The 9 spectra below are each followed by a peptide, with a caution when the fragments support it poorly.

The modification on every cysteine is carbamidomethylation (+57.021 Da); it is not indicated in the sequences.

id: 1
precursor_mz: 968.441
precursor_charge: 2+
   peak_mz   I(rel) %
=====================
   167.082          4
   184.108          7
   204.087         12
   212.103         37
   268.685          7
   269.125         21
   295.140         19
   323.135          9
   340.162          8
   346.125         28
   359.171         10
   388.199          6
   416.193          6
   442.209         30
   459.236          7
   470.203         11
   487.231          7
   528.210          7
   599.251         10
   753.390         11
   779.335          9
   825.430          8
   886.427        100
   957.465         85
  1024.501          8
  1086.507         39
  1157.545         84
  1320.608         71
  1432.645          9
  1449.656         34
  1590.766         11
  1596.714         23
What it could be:
1) AGPNFEYAEAPSRLSPDD	90%
Identified fragments: PN-CO internal = 184.108; PN internal = 212.103; GPN internal = 269.125; b4-NH3 = 323.135; b4 = 340.162; y3 = 346.125; PNF internal = 359.171; GPNF internal = 416.193; a5 = 459.236; b5-NH3 = 470.203; b5 = 487.231; b6-NH3 = 599.251; b7 = 779.335; y8 = 886.427; y9 = 957.465; y10 = 1086.507; y11 = 1157.545; y12 = 1320.608; y13 = 1449.656; b15 = 1590.766; y14 = 1596.714

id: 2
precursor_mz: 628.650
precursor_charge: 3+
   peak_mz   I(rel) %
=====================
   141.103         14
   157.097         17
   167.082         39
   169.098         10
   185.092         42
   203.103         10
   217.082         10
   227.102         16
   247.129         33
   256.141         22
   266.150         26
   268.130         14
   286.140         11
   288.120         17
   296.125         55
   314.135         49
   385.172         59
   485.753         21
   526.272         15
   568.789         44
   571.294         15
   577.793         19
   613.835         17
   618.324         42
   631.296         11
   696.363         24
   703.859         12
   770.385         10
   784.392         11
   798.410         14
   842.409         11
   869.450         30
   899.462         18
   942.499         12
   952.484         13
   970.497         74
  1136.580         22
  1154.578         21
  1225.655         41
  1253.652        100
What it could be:
1) APETRSQVTPSVPSEALD	90%
Identified fragments: a2 = 141.103; PS-CO internal = 157.097; PS-H2O internal = 167.082; b2 = 169.098; PS internal = 185.092; SE internal = 217.082; PE internal = 227.102; y2 = 247.129; TPS-H2O internal = 268.130; TPS internal = 286.140; SEA internal = 288.120; PSE-H2O internal = 296.125; PSE internal = 314.135; PSEA internal = 385.172; b9++ = 485.753; b11-H2O++ = 568.789; b11++ = 577.793; b12-H2O++ = 618.324; y6 = 631.296; b7 = 770.385; b8 = 869.450; a9 = 942.499; b9-H2O = 952.484; b9 = 970.497; b11-H2O = 1136.580; b11 = 1154.578; a12 = 1225.655; b12 = 1253.652

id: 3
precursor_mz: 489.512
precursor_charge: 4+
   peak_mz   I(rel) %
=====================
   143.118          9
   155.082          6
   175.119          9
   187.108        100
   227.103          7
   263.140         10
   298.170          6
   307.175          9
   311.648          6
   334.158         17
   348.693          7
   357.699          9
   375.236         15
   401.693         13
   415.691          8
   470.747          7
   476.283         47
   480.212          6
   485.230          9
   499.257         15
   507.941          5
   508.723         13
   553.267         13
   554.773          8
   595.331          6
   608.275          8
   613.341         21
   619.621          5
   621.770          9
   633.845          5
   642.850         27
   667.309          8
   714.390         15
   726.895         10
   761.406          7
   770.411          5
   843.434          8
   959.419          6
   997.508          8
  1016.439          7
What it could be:
1) GIKADKADKAAASGPASASAPA	60%
Identified fragments: a2 = 143.118; y2 = 187.108; y6-H2O = 485.230; b14-H2O++ = 633.845; b14++ = 642.850; b16++ = 726.895; b17-H2O++ = 761.406; b17++ = 770.411

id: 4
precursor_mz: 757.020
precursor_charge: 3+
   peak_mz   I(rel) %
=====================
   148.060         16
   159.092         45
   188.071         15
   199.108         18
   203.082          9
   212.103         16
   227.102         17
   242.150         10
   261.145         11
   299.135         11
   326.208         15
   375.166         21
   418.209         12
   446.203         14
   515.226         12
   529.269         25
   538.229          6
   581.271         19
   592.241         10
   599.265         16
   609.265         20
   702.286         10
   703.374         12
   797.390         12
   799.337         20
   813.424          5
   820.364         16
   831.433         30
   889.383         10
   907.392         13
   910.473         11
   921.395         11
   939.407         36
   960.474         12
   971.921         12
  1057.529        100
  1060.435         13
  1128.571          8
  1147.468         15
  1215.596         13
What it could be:
1) APNYYPNSFSAPEQQRSALE	99%
Identified fragments: y1 = 148.060; PE-CO internal = 199.108; PN internal = 212.103; PE internal = 227.102; y2 = 261.145; PNS internal = 299.135; PNY internal = 375.166; a4 = 418.209; b4 = 446.203; y9++ = 529.269; PNYY internal = 538.229; a5 = 581.271; b5-NH3 = 592.241; b5 = 609.265; y6 = 703.374; y7-H2O = 813.424; b7 = 820.364; y7 = 831.433; b8-H2O = 889.383; b8 = 907.392; y8 = 960.474; y9 = 1057.529; y10 = 1128.571; y11 = 1215.596

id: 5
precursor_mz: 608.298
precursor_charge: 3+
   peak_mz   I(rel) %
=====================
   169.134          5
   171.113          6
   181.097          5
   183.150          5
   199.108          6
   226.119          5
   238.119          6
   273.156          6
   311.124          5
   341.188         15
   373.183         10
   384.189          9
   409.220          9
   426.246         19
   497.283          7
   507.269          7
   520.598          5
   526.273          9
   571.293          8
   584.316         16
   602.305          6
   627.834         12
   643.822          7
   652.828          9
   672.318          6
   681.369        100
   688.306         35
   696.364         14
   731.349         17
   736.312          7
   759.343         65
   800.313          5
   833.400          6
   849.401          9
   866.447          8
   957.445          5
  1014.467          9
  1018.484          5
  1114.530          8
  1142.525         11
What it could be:
1) RTDWEAPTGQPSAPGPR	99%
Identified fragments: PT-CO internal = 171.113; PT-H2O internal = 181.097; PT internal = 199.108; QP internal = 226.119; y7++ = 341.188; b3 = 373.183; PTGQ internal = 384.189; y4-NH3 = 409.220; y4 = 426.246; y5 = 497.283; y6 = 584.316; y7 = 681.369; b5 = 688.306; a6 = 731.349; b6 = 759.343; y9 = 866.447; b8 = 957.445; b9 = 1014.467; a10 = 1114.530; b10 = 1142.525

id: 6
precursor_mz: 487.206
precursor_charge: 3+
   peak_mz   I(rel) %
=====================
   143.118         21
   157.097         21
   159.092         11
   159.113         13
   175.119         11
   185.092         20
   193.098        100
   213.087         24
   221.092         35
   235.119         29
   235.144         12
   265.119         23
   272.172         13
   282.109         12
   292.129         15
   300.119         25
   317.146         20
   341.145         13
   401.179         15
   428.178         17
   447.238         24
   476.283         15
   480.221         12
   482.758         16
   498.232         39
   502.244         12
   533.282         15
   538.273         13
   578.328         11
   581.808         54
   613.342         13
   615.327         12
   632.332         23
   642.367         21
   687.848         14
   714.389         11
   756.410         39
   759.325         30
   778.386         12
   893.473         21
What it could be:
1) SPDQWSSSSPHSAS	90%
Identified fragments: a2 = 157.097; imm(W) = 159.092; b2 = 185.092; b3-H2O = 282.109; b3 = 300.119; PDQ internal = 341.145; y4 = 401.179; b4 = 428.178; y5-H2O = 480.221; y5 = 498.232; y8 = 759.325

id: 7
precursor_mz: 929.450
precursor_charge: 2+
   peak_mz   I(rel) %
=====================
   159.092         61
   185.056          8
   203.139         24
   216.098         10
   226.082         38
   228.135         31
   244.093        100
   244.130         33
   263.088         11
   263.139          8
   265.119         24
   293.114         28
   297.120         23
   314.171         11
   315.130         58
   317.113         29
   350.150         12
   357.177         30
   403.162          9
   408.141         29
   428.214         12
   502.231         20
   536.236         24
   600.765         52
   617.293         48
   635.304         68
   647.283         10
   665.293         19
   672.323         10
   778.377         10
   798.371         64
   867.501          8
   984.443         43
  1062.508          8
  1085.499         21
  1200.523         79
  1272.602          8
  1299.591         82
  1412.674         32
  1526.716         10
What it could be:
1) YEDKVYWTDVINEAI	99%
Identified fragments: imm(W) = 159.092; y2 = 203.139; NE-CO internal = 216.098; NE-H2O internal = 226.082; IN internal = 228.135; NE internal = 244.093; DK internal = 244.130; VY internal = 263.139; a2 = 265.119; b2 = 293.114; NEA-H2O internal = 297.120; y3-H2O = 314.171; NEA internal = 315.130; YW internal = 350.150; INE internal = 357.177; WTD internal = 403.162; b3 = 408.141; y4-H2O = 428.214; WTDV internal = 502.231; b4 = 536.236; b9++ = 600.765; b5-H2O = 617.293; b5 = 635.304; b6 = 798.371; b7 = 984.443; b8 = 1085.499; b9 = 1200.523; b10 = 1299.591; b11 = 1412.674; b12 = 1526.716

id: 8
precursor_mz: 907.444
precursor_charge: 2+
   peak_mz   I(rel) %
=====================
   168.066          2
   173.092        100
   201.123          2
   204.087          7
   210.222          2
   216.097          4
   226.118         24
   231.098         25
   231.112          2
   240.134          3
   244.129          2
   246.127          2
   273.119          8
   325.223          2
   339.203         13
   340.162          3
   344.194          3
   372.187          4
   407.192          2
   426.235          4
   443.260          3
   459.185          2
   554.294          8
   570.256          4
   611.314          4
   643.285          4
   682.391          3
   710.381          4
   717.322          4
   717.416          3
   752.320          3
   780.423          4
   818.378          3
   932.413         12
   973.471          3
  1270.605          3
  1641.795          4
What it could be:
1) YDKYFTNPQISQGVPG	90%
Identified fragments: y2 = 173.092; IS internal = 201.123; TN internal = 216.097; PQ internal = 226.118; DK internal = 244.129; SQG internal = 273.119; PQI internal = 339.203; NPQ internal = 340.162; SQGV internal = 372.187; b3 = 407.192; PQIS internal = 426.235; PQISQ internal = 554.294; b4 = 570.256; PQISQG internal = 611.314; b5 = 717.322; b6 = 818.378; b7 = 932.413; b10 = 1270.605; b14 = 1641.795

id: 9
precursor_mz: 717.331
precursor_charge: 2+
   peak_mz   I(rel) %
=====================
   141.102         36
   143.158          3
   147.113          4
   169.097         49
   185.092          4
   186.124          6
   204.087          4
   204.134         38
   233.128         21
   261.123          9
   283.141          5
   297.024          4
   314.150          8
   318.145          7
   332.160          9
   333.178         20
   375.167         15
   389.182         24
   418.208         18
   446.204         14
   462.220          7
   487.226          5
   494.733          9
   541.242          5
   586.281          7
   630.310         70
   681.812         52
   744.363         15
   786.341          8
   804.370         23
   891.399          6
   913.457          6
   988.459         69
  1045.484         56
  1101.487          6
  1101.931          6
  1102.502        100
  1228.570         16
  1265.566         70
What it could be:
1) APYGGPSSSPAEEGK	99%
Identified fragments: a2 = 141.102; y1 = 147.113; b2 = 169.097; PS internal = 185.092; y2-H2O = 186.124; y2 = 204.134; PY-CO internal = 233.128; PY internal = 261.123; b3-H2O = 314.150; PYG internal = 318.145; b3 = 332.160; y3 = 333.178; PYGG internal = 375.167; b4 = 389.182; a5 = 418.208; b5 = 446.204; y4 = 462.220; y10++ = 494.733; y6 = 630.310; y14++ = 681.812; b9-H2O = 786.341; y8 = 804.370; y9 = 891.399; y10 = 988.459; y11 = 1045.484; b12 = 1101.487; y12 = 1102.502; y13 = 1265.566

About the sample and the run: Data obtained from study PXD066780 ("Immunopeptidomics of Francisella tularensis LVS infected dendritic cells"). The study identifies MHC class II peptides from Francisella tularensis presented by mouse bone marrow-derived dendritic cells infected with the LVS strain or its dsbA deletion mutant, with lipopolysaccharide-stimulated uninfected cells as controls. It also compares the proteomes of in vitro cultured LVS and LVS dsbA mutant bacteria by label-free quantitation. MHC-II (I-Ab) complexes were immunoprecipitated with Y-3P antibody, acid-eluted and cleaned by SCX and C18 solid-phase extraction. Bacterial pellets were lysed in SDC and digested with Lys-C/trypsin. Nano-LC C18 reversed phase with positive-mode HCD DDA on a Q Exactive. Proteolytic digestion was not part of the sample preparation. Mass spectrometer: Q Exactive.